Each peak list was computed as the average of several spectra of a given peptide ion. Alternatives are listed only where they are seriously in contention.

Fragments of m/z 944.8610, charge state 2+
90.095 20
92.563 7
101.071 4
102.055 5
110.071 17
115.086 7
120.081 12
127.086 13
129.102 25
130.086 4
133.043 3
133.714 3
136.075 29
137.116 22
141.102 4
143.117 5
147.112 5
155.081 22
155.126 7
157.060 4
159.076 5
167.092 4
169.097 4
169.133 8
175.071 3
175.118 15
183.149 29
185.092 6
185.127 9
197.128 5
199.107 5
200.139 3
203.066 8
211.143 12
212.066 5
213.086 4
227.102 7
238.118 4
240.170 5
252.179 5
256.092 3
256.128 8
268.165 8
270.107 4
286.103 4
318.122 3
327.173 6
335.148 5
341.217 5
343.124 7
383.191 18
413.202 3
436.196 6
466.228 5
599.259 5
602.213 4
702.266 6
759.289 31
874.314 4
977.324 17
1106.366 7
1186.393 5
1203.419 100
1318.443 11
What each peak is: y1 175.118 | y2 335.148 | y3 436.196 | y4 599.259 | y5 759.289 | y6 874.314 | y7 977.324 | y8 1106.366 | y9 1203.419 | y9(2+) 602.213 | y10 1318.443 | b2 203.066 | y2-NH3 318.122 | y9-NH3 1186.393 | b3-H2O 286.103 | b4-H2O 343.124 | a2 175.071 | int. GP-CO 127.086 | int. GP 155.081 | int. TG 159.076 | int. PL-CO 183.149 | int. DP-CO 185.092 | int. PE-CO 199.107 | int. PL 211.143 | int. DP 213.086 | int. PE 227.102 | int. TGP-H2O 238.118 | int. TGP 256.128 | int. GPL 268.165 | int. GPLD 383.191 | E immonium 102.055 | C(cam) immonium 133.043 | Y immonium 136.075
Proposed sequence: SDTGPLDPECDC(cam)YTC(cam)R
ID confidence: 0.99
Monoisotopic mass: 1887.7073 Da
Share of listed intensity explained: 65%
Cleavages seen: 11 of 15
Protein: Queuine tRNA-ribosyltransferase (tgt, P0A847)
Stretches of unproven order: S1-D2, T3-L6

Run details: Sampled organism(s): Escherichia coli. Fragmentation by HCD.